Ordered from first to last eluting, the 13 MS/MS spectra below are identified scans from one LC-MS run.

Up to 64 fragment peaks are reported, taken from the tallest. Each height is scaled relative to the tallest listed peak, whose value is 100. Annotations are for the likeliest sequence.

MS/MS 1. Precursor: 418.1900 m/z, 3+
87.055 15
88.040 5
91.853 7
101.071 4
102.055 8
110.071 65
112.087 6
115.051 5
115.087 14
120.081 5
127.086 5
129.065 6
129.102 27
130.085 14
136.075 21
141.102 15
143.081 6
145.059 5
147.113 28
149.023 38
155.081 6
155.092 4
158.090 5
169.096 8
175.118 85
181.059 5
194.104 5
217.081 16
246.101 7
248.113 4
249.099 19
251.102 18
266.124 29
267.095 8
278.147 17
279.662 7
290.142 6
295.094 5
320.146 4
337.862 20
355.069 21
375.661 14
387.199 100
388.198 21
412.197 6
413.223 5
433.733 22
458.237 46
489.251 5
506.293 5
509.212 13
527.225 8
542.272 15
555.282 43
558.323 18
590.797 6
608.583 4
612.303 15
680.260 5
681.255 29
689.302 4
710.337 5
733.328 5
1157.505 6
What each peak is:
87.055: immonium N
88.040: immonium D
101.071: immonium Q
110.071: immonium H
112.087: immonium R-NH3
127.086: internal GP-CO
141.102: internal PA-CO
155.081: internal GP
158.090: y1-NH3
169.096: internal PA
175.118: y1
194.104: y3 2+
248.113: b2-H2O
249.099: b2-NH3
266.124: b2
278.147: y5 2+
290.142: y2
387.199: y3
412.197: prec-H2O 3+
458.237: y4
509.212: b5-H2O
527.225: b5
555.282: y5
612.303: y6
681.255: b7-NH3
Matches:
* HQSSSNGPAPDR (90%)

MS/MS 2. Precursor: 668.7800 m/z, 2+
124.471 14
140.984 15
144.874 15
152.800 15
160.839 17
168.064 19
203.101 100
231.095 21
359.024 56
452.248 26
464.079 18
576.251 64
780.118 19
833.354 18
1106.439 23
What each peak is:
203.101: a2
231.095: b2
576.251: y5
833.354: y7
1106.439: y10
Matches:
* TEGSEQEGENEK (90%)

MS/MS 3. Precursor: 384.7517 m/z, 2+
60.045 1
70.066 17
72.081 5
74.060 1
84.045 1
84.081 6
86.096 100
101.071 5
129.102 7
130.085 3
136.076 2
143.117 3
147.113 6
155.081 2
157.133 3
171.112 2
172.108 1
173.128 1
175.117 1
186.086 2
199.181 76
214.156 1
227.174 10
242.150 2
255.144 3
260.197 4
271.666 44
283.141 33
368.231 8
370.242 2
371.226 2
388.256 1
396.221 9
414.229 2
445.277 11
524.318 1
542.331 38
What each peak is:
70.066: immonium P
84.045: immonium Q-NH3
84.081: immonium K-NH3
86.096: immonium L/I
101.071: immonium Q
129.102: y1-H2O
130.085: y1-NH3
147.113: y1
155.081: internal PG
186.086: internal GQ
199.181: a2
214.156: internal QI-CO
227.174: b2
242.150: internal QI
260.197: y2
271.666: y5 2+
283.141: internal PGQ
370.242: y3-H2O
371.226: y3-NH3
388.256: y3
396.221: internal IPGQ
445.277: y4
542.331: y5
Matches:
* LIPGQIK (99%)

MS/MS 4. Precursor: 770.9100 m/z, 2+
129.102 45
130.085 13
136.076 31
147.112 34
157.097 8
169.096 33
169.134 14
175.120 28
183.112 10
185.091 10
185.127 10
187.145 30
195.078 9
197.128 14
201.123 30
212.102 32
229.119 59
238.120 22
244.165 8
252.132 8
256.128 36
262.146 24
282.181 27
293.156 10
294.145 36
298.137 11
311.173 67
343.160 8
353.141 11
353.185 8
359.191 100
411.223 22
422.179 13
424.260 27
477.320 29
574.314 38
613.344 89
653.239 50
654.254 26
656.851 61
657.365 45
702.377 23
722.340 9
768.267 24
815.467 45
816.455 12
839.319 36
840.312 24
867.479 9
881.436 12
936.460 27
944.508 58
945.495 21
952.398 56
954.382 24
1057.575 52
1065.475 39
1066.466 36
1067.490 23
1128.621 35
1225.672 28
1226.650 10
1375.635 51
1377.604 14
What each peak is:
129.102: y1-H2O
130.085: y1-NH3
147.112: y1
201.123: a2
229.119: b2
238.120: internal SPA-H2O
256.128: internal SPA
282.181: internal PAL
298.137: b3-H2O
359.191: y3
411.223: internal PALE
574.314: y5
613.344: y11 2+
656.851: y12 2+
702.377: y6
815.467: y7
944.508: y8
1057.575: y9
1128.621: y10
1225.672: y11
Matches:
* LDSPALELQSKPDK (99%)

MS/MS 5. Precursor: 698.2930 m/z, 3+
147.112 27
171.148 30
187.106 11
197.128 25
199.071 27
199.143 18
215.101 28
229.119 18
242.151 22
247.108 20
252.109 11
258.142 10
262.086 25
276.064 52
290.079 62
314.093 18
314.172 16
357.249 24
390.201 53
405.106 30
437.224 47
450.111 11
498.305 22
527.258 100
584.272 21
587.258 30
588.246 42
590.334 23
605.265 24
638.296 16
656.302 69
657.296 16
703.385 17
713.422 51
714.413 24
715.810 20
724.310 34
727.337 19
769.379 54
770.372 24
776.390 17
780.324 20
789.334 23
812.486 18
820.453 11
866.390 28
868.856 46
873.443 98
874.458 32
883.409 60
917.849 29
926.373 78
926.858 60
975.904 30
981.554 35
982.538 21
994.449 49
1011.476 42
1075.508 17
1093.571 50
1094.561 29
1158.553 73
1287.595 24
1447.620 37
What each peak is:
147.112: y1
187.106: internal VD-CO
215.101: internal VD
242.151: b3
252.109: internal HN
258.142: y2-H2O
262.086: internal C(cam)E-CO
276.064: internal DC(cam)
290.079: internal C(cam)E
390.201: y3
405.106: internal DC(cam)E
450.111: internal C(cam)EC(cam)
527.258: y4
638.296: y5-H2O
656.302: y5
715.810: y11-NH3 2+
724.310: y11 2+
769.379: y6
780.324: y12-NH3 2+
866.390: y7-NH3
868.856: y13 2+
883.409: y7
917.849: y14-NH3 2+
926.373: y14 2+
975.904: y15 2+
994.449: y8-NH3
1011.476: y8
1158.553: y9
1287.595: y10
1447.620: y11
Matches:
* AAVDC(cam)EC(cam)EFQNLEHNEK (99%)

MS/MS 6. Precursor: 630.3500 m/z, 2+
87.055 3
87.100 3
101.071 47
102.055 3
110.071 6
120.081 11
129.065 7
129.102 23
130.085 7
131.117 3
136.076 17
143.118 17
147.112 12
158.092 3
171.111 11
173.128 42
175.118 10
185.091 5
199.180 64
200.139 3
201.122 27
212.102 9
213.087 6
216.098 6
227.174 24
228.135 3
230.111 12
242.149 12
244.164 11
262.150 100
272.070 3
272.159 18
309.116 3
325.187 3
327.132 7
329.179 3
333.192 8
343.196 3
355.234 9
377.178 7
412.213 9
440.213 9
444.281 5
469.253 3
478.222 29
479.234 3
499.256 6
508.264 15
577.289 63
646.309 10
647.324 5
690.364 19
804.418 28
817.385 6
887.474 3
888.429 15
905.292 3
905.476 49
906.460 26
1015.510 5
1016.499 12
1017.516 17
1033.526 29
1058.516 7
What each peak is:
87.055: immonium N
101.071: immonium Q
158.092: y1-NH3
173.128: internal VT-CO
175.118: y1
199.180: a2
200.139: internal NI-CO
201.122: internal VT
212.102: internal QT-H2O
216.098: internal TN
227.174: b2
228.135: internal NI
230.111: internal QT
242.149: internal LQ
262.150: y2
325.187: internal LQT-H2O
329.179: internal TNI
343.196: internal LQT
355.234: b3
377.178: y3
478.222: y4
508.264: y9-H2O 2+
577.289: y5
804.418: y7
887.474: y8-H2O
888.429: y8-NH3
905.476: y8
1015.510: y9-H2O
1016.499: y9-NH3
1033.526: y9
Matches:
* LLQTNIVTDSR (99%)

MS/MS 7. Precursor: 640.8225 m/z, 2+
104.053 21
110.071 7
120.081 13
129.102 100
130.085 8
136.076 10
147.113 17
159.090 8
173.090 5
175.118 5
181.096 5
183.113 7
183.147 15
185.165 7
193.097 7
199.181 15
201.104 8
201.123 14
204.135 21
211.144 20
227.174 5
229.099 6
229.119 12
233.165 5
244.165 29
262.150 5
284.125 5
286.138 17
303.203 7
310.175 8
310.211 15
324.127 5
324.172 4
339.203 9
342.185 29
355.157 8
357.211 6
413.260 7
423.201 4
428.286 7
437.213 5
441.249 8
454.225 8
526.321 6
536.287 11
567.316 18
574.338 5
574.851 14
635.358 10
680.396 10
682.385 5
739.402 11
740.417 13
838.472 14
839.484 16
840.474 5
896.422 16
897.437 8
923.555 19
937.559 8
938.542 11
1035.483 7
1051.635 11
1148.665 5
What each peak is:
129.102: y1-H2O
130.085: y1-NH3
136.076: immonium Y
147.113: y1
201.123: a2
229.119: b2
286.138: b3
310.175: y2
454.225: b5-H2O
Matches:
* LDGVSAVDDVYK (90%)

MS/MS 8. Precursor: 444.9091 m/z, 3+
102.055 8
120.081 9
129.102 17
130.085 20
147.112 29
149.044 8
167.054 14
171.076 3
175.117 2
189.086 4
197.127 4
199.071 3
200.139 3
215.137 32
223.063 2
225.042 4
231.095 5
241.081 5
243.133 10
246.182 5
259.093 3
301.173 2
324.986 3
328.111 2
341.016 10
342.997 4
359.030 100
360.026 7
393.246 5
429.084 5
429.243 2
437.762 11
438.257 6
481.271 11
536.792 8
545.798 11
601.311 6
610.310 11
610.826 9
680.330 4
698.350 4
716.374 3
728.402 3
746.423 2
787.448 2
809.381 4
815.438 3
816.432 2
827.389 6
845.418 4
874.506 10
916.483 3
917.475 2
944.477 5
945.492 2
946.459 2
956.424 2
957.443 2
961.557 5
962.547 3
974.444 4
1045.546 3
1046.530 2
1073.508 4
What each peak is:
102.055: immonium E
120.081: immonium F
129.102: y1-H2O
130.085: y1-NH3
147.112: y1
197.127: y3 2+
215.137: a2
243.133: b2
246.182: y2
393.246: y3
429.243: y7-NH3 2+
437.762: y7 2+
481.271: y8 2+
536.792: y9-H2O 2+
545.798: y9 2+
601.311: y10-H2O 2+
610.310: y10 2+
728.402: internal PLRDFV
874.506: y7
961.557: y8
Matches:
* LEESPLRDFVK (99%)

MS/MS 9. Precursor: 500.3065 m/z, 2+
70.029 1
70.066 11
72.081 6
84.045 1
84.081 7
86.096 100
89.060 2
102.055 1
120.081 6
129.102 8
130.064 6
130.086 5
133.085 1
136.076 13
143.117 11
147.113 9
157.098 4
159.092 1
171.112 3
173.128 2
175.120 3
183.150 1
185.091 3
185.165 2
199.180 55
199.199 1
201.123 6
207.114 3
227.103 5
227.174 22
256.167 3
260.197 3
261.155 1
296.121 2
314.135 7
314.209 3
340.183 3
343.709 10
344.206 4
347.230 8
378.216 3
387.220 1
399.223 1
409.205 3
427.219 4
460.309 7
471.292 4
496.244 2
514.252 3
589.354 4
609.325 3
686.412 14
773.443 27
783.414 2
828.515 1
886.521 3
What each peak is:
70.066: immonium P
84.045: immonium E-H2O
84.081: immonium K-NH3
86.096: immonium L/I
102.055: immonium E
129.102: y1-H2O
130.086: y1-NH3
147.113: y1
157.098: internal SP-CO
173.128: internal LS-CO
185.091: internal SP
199.180: a2
201.123: internal LS
227.103: internal PE
227.174: b2
260.197: y2
296.121: internal SPE-H2O
314.135: internal SPE
314.209: b3
343.709: y6 2+
347.230: y3
378.216: y7-H2O 2+
387.220: y7 2+
427.219: internal LSPE
460.309: y4
589.354: y5
686.412: y6
773.443: y7
886.521: y8
Matches:
* LLSPEISLK (99%)

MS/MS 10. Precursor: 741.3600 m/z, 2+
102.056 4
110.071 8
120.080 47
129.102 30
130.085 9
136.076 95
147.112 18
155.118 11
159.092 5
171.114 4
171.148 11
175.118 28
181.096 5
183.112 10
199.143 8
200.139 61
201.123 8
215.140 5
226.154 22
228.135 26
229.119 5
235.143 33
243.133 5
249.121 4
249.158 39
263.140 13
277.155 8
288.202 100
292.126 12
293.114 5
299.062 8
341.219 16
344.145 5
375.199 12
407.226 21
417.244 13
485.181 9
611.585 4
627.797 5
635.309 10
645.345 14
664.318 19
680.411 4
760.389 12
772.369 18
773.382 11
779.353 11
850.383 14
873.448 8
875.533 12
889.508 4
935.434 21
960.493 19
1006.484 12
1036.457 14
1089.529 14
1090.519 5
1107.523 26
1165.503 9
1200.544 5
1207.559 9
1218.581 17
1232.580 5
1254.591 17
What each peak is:
110.071: immonium H
120.080: immonium F
136.076: immonium Y
175.118: y1
200.139: a2
201.123: internal DI-CO
228.135: b2
229.119: internal DI
249.121: internal FT
288.202: y2
375.199: b3
485.181: internal HTMD
627.797: y10 2+
635.309: y5
772.369: y6
935.434: y7
1006.484: y8
1089.529: y9-H2O
1090.519: y9-NH3
1107.523: y9
1254.591: y10
Matches:
* NLFTAYHTMDIR (99%)

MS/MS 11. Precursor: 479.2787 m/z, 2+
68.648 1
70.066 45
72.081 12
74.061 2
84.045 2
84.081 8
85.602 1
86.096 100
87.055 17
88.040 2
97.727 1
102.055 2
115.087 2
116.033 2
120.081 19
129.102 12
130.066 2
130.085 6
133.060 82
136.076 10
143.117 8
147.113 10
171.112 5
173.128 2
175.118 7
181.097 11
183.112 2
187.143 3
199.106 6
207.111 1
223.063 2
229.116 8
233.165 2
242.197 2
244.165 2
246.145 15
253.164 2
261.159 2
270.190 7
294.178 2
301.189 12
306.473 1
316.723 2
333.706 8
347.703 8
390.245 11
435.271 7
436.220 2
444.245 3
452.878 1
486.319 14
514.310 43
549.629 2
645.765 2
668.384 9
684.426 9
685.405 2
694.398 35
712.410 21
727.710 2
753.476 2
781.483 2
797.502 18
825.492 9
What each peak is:
70.066: immonium P
74.061: immonium T
86.096: immonium L/I
87.055: immonium N
116.033: y1-NH3
120.081: immonium F
133.060: y1
171.112: internal PT-CO
181.097: internal PT-H2O
199.106: internal PT
229.116: y2-NH3
242.197: a2
246.145: y2
253.164: b2-NH3
270.190: b2
347.703: b6-H2O 2+
444.245: y4
486.319: a4
514.310: b4
694.398: b6-H2O
712.410: b6
797.502: a7
825.492: b7
Matches:
* RLPFPTLN (95%)

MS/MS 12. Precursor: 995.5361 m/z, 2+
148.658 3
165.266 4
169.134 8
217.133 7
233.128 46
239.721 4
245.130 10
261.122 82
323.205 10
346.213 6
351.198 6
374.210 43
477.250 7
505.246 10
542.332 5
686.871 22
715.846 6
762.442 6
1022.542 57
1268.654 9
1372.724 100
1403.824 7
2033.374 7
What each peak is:
217.133: a2
233.128: internal PY-CO
245.130: b2
261.122: internal PY
351.198: internal PGPV
477.250: a4
505.246: b4
686.871: y13 2+
762.442: y7
1022.542: y9
1372.724: y13
Matches:
* IMPYIPGPVPYVTNSITK (90%)

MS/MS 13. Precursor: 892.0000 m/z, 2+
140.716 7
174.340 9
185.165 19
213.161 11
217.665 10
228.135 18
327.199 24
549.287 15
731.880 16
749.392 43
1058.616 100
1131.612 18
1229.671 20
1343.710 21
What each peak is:
185.165: a2
213.161: b2
228.135: internal LN
327.199: b3
549.287: y5
749.392: y7
1058.616: y10
1229.671: y12
1343.710: y13
Matches:
* VLNLNGNPLVSIVESSK (90%)

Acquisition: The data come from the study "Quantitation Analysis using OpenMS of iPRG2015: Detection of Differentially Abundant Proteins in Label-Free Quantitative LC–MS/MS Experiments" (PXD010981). Organism: Saccharomyces cerevisiae. Sample conditions: strain: S288c (ATCC 204508); material: tryptic digest of whole cells with spiked-in protein digests; spike-in mixture: sample 1. The protein sample was treated with trypsin for digestion. Precursors were fragmented using HCD; instrument: Q Exactive.